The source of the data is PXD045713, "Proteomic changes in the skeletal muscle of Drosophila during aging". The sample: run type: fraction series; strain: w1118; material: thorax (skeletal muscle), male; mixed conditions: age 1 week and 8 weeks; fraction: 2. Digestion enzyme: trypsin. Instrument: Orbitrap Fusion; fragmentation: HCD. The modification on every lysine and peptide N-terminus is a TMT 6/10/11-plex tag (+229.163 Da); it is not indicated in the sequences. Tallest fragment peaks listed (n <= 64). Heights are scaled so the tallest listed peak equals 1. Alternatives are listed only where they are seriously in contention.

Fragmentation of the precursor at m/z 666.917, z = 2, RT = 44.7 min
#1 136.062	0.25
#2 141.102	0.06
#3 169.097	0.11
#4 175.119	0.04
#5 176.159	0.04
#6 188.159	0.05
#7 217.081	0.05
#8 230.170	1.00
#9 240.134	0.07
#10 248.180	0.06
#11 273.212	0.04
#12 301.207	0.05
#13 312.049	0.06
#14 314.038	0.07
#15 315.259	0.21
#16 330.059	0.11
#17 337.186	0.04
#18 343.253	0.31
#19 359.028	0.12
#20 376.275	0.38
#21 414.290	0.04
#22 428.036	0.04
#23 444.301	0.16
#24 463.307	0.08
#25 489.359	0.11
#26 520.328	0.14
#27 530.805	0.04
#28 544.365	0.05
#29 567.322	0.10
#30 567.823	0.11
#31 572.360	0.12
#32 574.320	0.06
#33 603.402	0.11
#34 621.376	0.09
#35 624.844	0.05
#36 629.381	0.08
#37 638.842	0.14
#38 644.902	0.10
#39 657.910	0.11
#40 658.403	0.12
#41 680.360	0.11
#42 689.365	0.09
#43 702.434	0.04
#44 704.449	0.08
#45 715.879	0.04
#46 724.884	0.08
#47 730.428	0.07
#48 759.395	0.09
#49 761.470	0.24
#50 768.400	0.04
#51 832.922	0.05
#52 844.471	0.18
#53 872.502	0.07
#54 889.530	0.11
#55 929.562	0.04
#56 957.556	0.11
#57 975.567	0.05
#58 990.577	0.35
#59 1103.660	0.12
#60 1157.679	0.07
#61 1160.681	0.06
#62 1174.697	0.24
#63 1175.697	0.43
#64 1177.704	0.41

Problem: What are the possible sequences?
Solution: LTQGTNLK
Probability: 0.99
Other candidates: -

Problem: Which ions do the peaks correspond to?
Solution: 230.170 [whole tag] | 315.259 [a(1)] | 343.253 [b(1)] | 376.275 [y(1)] | 444.301 [b(2)] | 489.359 [y(2)] | 544.365 [a(3)] | 572.360 [b(3)] | 603.402 [y(3)] | 629.381 [b(4)] | 657.910 [precursor-H2O²⁺] | 658.403 [precursor-NH3²⁺] | 702.434 [a(5)] | 704.449 [y(4)] | 730.428 [b(5)] | 761.470 [y(5)] | 844.471 [b(6)] | 872.502 [y(6)-NH3] | 889.530 [y(6)] | 929.562 [a(7)] | 957.556 [b(7)] | 990.577 [y(7)]

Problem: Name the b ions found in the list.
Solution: b1, b2, b3, b4, b5, b6 and b7.

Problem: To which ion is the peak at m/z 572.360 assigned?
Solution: m/z 572.360: b(3), the first 3 residues (LTQ), charge 1+.

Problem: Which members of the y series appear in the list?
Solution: y1, y2, y3, y4, y5, y6 and y7.

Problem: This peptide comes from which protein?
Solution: DEAD box protein 21E2 (Dbp21E2, Q9VPT3), residues 207 to 214.